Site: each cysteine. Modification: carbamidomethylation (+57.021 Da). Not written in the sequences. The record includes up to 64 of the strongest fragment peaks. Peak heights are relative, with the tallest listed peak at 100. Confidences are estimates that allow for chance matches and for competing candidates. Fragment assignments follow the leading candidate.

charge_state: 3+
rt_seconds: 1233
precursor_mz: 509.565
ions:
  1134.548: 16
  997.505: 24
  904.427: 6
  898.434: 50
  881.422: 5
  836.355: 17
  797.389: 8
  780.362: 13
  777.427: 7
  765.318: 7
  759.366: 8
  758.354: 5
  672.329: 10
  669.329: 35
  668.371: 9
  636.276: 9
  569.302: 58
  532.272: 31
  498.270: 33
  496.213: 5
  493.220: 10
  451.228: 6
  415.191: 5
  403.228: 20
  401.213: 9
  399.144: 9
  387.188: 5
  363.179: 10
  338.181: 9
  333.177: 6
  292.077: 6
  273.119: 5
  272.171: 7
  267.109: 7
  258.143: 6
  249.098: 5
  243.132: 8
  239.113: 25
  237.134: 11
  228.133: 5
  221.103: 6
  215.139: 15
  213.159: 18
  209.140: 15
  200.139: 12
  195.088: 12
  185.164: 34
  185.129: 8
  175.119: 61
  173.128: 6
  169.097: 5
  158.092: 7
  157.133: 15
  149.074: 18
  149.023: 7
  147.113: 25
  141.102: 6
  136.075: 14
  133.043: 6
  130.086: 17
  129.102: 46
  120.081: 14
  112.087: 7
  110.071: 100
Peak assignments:
ion	m/z
imm(H)	110.071
imm(R-NH3)	112.087
imm(C(cam))	133.043
y1-NH3	158.092
y1	175.119
y2-NH3	273.119
b2	292.077
int THV	338.181
int CTH	399.144
y3	403.228
int TQHE	496.213
y4	532.272
y5	669.329
y6-NH3	780.362
y6	797.389
y7	898.434
y8	997.505
Candidates, best first:
  MCTHVTQHEIDR: 0.99
PTMs: only the fixed ones | Monoisotopic mass: 1525.6766 Da | Intensity explained: 39% | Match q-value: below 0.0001 | From protein: Mitochondrial-processing peptidase subunit beta (A0A3Q0KC72) | Position in protein: 373-384 | Taxon: Schistosoma mansoni | Precursor neutral mass: 1525.673 Da | Order taken from the database: M1-C2, T3-H4, I10-D11

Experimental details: Organism of origin: Schistosoma mansoni. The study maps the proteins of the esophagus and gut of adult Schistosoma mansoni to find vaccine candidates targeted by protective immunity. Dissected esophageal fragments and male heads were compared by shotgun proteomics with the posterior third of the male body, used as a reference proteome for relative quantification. The digesting enzyme was trypsin.